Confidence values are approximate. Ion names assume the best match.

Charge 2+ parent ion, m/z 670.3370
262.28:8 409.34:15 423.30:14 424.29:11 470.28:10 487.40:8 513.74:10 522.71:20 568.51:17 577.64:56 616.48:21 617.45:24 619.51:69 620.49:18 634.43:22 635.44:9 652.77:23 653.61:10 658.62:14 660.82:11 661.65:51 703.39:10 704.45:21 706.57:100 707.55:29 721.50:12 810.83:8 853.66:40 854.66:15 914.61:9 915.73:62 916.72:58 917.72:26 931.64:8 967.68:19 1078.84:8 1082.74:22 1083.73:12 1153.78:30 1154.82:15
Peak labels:
262.28  y2+ +SR
409.34  y3+ +F
619.51  y5+ +PI
706.57  y6+ +S
853.66  y7+ +F
967.68  y8+ +N
1082.74  y9+ +D
1153.78  y10+ +A
577.64  y10++
487.40  b5+
634.43  b6+ +F
721.50  b7+ +S
931.64  b9+ +PI
1078.84  b10+ +F
470.28  b5-NH3+
616.48  b6-H2O+
617.45  b6-NH3+
703.39  b7-H2O+
704.45  b7-NH3+
914.61  b9-NH3+
661.65  p-H2O++
620.49  y5+ isotope
635.44  b6+ isotope
707.55  y6+ isotope
854.66  y7+ isotope
1083.73  y9+ isotope
1154.82  y10+ isotope
Candidate peptides:
1) SVADNFSPIFSR (prob. 99%)
Modifications: none
Chemical formula: C60H90N16O19
Monoisotopic mass: 1338.6568 Da
Precursor error: +2.0 ppm
Backbone bonds with an ion: 8 of 11
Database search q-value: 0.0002
Source protein: PCI domain-containing protein (SELMODRAFT_231540, D8RHS0)
Residues: 323-334
Protein's organism: Selaginella moellendorffii
Neutral mass: 1338.659 Da

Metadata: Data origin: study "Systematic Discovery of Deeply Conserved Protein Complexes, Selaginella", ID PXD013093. Derived from Selaginella moellendorffii. Recorded for this sample: run type: fraction series; material: green tissue; extract: native protein extract, size exclusion chromatography; fraction: SEC fraction 04. For digestion, trypsin was used. The mass spectrometer used for acquisition was Orbitrap Fusion Lumos. Fragment tolerance: 0.5 m/z.